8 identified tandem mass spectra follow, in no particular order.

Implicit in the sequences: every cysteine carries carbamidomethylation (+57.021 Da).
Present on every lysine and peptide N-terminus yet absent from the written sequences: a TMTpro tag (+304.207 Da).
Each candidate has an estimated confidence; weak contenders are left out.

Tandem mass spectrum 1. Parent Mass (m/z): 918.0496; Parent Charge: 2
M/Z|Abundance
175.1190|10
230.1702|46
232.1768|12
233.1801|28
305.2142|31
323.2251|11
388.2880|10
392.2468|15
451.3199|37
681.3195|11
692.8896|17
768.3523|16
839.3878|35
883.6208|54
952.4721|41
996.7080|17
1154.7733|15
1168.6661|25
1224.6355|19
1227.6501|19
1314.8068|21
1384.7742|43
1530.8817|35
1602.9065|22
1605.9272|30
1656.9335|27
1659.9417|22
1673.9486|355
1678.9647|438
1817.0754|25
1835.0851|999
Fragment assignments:
  1835.09 prec
  883.62 y2
  1384.77 b7
  952.47 b6
  451.32 y1
  839.39 b5
  305.21 whole tag
  1314.81 y6
  996.71 y3
  692.89 b7²⁺
  768.35 b4
  392.25 b1
  1154.77 y5
  681.32 b3
Top candidate: SECSAIKK, strong

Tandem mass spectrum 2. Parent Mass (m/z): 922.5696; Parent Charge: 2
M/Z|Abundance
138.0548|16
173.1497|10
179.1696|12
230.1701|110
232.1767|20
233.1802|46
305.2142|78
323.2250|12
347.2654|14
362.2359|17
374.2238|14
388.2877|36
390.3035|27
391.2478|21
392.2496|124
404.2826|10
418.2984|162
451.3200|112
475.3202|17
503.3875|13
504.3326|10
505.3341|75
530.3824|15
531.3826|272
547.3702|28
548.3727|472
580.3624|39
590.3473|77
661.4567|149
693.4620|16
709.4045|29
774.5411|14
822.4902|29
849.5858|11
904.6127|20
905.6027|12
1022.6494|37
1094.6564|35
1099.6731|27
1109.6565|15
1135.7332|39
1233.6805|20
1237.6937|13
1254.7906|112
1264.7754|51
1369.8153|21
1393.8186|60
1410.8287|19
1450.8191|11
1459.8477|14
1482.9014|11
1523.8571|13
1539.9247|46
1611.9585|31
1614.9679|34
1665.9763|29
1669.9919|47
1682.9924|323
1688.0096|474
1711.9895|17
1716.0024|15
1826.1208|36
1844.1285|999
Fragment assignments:
  1844.13 prec
  451.32 y1
  1254.79 y5
  305.21 whole tag
  590.35 b3
  1393.82 b7
  1264.78 b6
  1135.73 b5
  580.36 y2
  1022.65 b4
  709.40 y3
  822.49 y4
  1369.82 y6
  475.32 b2
  362.24 b1
  1482.90 y7
Top candidate: GLDKLEEK, strong

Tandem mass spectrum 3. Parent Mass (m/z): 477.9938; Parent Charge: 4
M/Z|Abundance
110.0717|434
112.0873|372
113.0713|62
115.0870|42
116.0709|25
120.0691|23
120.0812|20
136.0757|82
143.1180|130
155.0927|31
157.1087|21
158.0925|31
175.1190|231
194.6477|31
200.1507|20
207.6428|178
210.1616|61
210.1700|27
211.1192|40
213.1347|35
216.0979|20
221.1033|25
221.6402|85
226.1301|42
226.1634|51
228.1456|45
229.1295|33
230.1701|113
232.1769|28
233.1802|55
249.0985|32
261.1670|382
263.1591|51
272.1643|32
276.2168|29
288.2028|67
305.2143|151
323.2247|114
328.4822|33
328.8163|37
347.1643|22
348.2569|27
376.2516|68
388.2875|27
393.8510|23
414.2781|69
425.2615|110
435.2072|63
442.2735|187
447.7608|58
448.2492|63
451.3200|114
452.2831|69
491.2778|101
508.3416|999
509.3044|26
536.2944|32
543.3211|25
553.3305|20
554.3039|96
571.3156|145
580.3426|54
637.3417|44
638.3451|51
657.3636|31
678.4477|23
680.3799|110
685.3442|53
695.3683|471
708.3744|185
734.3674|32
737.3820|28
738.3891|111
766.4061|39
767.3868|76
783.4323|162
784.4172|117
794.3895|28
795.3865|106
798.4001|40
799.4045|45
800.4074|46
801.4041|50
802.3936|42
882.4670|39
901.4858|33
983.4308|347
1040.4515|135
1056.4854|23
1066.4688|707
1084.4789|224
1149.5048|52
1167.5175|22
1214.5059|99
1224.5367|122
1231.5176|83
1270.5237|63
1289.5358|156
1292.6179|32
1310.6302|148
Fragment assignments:
  508.34 y2
  1066.47 b6-H2O
  110.07 immonium H
  983.43 b5
  1084.48 b6
  442.27 b1
  708.37 b3
  305.21 whole tag
  571.32 b2
  1224.54 b8-CH4SO
  451.32 y1
  680.38 a3
  221.64 b1²⁺
  1231.52 b7
  414.28 a1
  1270.52 b8-H2O
  226.16 y1²⁺
  328.82 b5³⁺+i
  328.48 b5³⁺
  543.32 a2
  1056.49 a6
  678.45 y4
  1167.52 b7-CH4SO
Top candidate: HEHCDTM[Oxidation]GIGK, very strong

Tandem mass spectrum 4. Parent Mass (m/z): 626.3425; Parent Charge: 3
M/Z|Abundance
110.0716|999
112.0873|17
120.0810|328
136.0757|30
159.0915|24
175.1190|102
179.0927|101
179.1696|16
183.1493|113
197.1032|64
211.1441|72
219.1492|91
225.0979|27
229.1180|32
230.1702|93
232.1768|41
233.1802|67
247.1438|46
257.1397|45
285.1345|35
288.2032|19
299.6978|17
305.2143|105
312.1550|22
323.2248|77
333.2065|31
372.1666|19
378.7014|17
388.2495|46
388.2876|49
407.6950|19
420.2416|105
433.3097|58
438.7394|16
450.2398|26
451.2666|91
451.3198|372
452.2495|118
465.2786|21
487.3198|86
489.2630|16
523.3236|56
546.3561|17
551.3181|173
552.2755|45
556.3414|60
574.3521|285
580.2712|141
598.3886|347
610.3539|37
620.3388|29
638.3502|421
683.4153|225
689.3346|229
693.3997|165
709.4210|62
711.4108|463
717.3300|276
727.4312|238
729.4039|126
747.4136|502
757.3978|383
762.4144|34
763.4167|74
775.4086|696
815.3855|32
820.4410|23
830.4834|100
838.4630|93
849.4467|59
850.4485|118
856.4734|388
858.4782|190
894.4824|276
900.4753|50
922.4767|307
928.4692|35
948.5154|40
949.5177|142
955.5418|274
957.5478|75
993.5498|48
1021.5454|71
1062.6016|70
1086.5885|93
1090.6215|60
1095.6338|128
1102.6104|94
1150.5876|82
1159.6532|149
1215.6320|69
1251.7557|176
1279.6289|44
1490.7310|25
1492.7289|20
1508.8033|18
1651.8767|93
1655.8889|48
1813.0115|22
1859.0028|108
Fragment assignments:
  110.07 immonium H
  775.41 b4
  747.41 a4
  711.41 b4-CH4SO
  638.35 b3
  856.47 y4
  757.40 b4-H2O
  451.32 y1
  598.39 y2
  120.08 immonium F
  922.48 b5
  574.35 b3-CH4SO
  894.48 a5
  955.54 y5
  727.43 y3
  858.48 b5-CH4SO
  551.32 b2
  452.25 b1
  305.21 whole tag
  1102.61 y6
  838.46 y4-H2O
  1086.59 b7-CH4SO
  219.15 int FV-CO
  487.32 b2-CH4SO
  1150.59 b7
  957.55 b6-CH4SO
  1021.55 b6
  1215.63 b8-CH4SO
  197.10 int SH-CO
  709.42 y3-H2O
  433.31 y1-H2O
  523.32 a2
  993.55 a6
  247.14 int FV
  257.14 int HF-CO
  1279.63 b8
  610.35 a3
  285.13 int HF
  229.12 int VE
  620.34 y7²⁺
  225.10 int SH
  372.17 int SHF
  299.70 y2²⁺
Top candidate: M[Oxidation]VSHFVEEFK, very strong

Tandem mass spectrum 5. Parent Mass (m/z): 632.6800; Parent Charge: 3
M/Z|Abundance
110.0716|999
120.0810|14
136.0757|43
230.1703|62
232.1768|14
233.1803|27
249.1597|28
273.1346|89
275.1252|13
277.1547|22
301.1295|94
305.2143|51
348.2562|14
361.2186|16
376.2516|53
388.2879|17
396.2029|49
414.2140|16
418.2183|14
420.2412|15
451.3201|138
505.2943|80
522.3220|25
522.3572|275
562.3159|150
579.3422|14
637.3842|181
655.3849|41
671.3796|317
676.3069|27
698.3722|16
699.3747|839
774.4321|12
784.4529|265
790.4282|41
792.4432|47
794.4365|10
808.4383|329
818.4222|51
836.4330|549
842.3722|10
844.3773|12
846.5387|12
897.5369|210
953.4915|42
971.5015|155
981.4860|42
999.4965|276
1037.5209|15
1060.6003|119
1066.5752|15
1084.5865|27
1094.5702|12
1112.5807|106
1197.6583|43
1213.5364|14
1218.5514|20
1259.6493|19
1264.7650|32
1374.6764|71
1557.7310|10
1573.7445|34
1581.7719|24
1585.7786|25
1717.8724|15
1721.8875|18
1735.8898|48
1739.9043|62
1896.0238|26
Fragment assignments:
  110.07 immonium H
  699.37 b4
  836.43 b5
  808.44 a5
  671.38 a4
  999.50 b6
  522.36 y2
  784.45 y4
  897.54 y5
  637.38 y3
  971.50 a6
  562.32 b3
  451.32 y1
  1060.60 y6
  1112.58 b7
  301.13 int HY
  273.13 int HY-CO
  505.29 b2
  1374.68 b9
  376.25 b1
  305.21 whole tag
  818.42 b5-H2O
  1197.66 y7
  136.08 immonium Y
  981.49 b6-H2O
  249.16 int YL-CO
  1084.59 a7
  1896.02 prec
  277.15 int YL
  1259.65 b8
  414.21 int HYL
  348.26 a1
  120.08 immonium F
  275.13 int HH
  1094.57 b7-H2O
Top candidate: AEGHHYLFDAK, very strong

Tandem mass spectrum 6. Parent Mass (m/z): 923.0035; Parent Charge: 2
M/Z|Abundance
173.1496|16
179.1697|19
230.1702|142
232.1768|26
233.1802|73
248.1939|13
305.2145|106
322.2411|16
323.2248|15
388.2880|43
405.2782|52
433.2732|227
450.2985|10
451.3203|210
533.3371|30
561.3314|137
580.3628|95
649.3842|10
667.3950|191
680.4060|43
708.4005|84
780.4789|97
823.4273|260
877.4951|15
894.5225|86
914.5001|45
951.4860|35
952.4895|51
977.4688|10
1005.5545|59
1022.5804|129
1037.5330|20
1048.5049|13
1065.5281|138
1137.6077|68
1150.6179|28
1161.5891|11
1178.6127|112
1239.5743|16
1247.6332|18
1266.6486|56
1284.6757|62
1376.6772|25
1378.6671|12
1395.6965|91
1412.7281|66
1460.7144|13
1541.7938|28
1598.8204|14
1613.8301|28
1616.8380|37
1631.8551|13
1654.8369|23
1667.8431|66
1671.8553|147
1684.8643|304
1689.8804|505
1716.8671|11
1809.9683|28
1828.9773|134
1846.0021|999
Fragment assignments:
  823.43 b4
  433.27 b1
  451.32 y1
  667.40 y3
  1065.53 b6
  561.33 b2
  1022.58 y6
  1178.61 b7
  305.21 whole tag
  780.48 y4
  580.36 y2
  1395.70 y9-NH3
  894.52 y5
  708.40 b3
  1137.61 y7
  1412.73 y9
  1284.68 y8
  1005.55 y6-NH3
  405.28 a1
  680.41 a3
  951.49 b5
  533.34 a2
  1150.62 a7
  1376.68 b9-H2O
  1037.53 a6
  1247.63 b8-H2O
  877.50 y5-NH3
  1048.50 b6-NH3
  1161.59 b7-NH3
  649.38 y3-H2O
Top candidate: QQFDQNLSEK, very strong

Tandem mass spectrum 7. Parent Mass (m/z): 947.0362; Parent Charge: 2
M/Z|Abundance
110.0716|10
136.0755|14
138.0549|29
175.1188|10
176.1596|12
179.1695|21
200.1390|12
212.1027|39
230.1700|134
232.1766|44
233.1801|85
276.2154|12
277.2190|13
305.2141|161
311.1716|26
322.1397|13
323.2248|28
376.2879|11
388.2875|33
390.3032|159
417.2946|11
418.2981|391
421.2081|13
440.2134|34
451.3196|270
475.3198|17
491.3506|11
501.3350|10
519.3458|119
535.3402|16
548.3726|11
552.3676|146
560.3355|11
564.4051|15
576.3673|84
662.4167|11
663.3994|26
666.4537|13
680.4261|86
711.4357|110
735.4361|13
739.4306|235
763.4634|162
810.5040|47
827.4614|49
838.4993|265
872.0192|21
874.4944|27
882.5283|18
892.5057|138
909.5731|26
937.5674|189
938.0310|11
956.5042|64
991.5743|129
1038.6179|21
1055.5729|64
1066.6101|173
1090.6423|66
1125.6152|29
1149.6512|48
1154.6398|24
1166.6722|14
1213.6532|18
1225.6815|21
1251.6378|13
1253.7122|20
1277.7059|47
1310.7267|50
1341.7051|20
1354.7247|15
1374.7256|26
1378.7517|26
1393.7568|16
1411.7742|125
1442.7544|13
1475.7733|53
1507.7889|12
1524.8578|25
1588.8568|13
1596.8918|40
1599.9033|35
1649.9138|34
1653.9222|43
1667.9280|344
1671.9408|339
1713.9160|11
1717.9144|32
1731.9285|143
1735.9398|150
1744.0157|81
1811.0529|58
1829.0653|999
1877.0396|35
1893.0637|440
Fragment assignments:
  1893.06 prec
  418.30 b1
  451.32 y1
  838.50 b5
  739.43 b4
  937.57 b6
  1066.61 b7
  763.46 y4-CH4SO
  305.21 whole tag
  390.30 a1
  552.37 y2
  892.51 y5-CH4SO
  991.57 y6-CH4SO
  1411.77 y10-CH4SO
  519.35 b2
  711.44 a4
  680.43 y3
  576.37 b3
  1090.64 y7-CH4SO
  1055.57 y6
  956.50 y5
  1475.77 y10
  1310.73 y9-CH4SO
  827.46 y4
  1149.65 b8-CH4SO
  810.50 a5
  1277.71 b9-CH4SO
  909.57 a6
  663.40 y3-NH3
  1378.75 b10-CH4SO
  1374.73 y9
  1154.64 y7
  1038.62 a7
  1253.71 y8-CH4SO
  1341.71 b9
  1213.65 b8
  535.34 y2-NH3
  136.08 immonium Y
  421.21 int TGYV
  1442.75 b10
  322.14 int TGY
  662.42 y3-H2O
  548.37 a3
  938.03 prec-H2O²⁺
  491.35 a2
  501.34 b2-H2O
Top candidate: ITGYVVEM[Oxidation]QTK, very strong

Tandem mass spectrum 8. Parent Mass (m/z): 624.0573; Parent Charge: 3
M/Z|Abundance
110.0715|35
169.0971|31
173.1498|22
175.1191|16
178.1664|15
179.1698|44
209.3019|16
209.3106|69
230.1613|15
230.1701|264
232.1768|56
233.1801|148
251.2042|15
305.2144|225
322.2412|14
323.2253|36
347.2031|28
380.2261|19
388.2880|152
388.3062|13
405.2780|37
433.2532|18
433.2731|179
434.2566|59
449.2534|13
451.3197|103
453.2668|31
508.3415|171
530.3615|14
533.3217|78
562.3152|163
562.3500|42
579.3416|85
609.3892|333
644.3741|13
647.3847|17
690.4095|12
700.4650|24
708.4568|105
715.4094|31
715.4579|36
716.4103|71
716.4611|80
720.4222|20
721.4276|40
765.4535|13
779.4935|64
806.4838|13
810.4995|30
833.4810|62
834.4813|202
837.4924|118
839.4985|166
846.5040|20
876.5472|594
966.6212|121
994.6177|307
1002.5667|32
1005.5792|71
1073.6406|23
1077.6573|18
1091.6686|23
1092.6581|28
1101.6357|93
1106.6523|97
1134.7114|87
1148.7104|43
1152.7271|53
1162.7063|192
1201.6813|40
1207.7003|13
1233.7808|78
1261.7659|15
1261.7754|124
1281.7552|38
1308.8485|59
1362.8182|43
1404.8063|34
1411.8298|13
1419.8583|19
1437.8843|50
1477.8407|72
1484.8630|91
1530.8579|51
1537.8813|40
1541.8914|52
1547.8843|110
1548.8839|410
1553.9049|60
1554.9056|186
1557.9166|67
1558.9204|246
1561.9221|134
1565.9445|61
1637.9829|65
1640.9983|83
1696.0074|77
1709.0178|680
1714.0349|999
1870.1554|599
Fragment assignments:
  1870.16 prec
  876.55 y6
  609.39 y3
  994.62 b3
  305.21 whole tag
  1162.71 b5
  433.27 b1
  508.34 y2
  562.32 b2
  1261.78 b6
  966.62 a3
  708.46 y4
  451.32 y1
  1134.71 a5
  1233.78 a6
  779.49 y5
  1308.85 y7
  1437.88 y8
  1362.82 b7
  405.28 a1
  700.47 int KPAV
  1091.67 b4
Top candidate: QEKPAVTGK, very strong

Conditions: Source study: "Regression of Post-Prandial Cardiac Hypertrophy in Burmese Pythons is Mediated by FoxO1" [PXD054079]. Sample origin: Python bivittatus. enzyme=trypsin. The mass spectrometer was Q Exactive HF-X. Peaks come from MaxQuant's processed lists, in which most multiply charged fragments are given as 1+.